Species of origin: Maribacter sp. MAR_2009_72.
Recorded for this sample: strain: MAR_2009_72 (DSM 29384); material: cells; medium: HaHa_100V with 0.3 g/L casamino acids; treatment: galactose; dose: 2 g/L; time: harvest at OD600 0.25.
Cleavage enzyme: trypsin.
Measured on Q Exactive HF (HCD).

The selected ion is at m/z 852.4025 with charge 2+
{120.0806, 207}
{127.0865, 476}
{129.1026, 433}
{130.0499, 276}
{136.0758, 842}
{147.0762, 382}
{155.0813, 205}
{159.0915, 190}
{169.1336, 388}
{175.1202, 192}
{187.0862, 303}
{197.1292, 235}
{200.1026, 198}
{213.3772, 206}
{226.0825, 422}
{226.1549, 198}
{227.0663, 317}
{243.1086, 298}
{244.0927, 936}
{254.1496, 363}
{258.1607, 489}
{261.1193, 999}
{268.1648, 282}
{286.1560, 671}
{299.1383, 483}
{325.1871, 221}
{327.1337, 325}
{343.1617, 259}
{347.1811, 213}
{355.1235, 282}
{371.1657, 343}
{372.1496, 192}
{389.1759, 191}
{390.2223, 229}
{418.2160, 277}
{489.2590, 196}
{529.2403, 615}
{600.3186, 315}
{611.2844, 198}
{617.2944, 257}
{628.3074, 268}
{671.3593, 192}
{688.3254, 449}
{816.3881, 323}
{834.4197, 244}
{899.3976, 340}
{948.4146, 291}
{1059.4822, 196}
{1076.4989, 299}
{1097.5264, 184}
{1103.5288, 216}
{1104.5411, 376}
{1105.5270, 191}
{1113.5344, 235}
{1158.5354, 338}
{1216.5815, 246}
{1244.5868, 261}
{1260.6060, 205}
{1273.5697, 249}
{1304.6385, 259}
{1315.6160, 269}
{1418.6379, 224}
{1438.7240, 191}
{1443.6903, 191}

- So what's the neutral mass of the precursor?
  Mass (neutral) 1702.790 Da, computed as (m/z − 1.00728) × 2.

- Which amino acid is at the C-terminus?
  Glutamine [Q].

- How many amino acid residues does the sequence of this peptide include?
  The peptide has 14 residues.

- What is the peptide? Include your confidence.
  * VWNEVKPDEFAQNQ, confident, 99%

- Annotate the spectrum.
  261.1193 y2, 244.0927 y2-NH3, 286.1560 b2, 529.2403 b4, 258.1607 a2, 147.0762 y1, 371.1657 y3-H2O, 1158.5354 y10-NH3, 1076.4989 y9, 243.1086 y2-H2O, 130.0499 y1-NH3, 628.3074 b5, 1244.5868 b10, 343.1617 internal NEV, 120.0806 immonium F, 611.2844 b5-NH3, 1059.4822 y9-NH3, 372.1496 y3-NH3, 389.1759 y3, 1443.6903 b12, 159.0915 immonium W, 1097.5264 b9

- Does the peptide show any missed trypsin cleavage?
  Count: 0.

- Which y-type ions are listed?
  y1, y2, y3 and y9.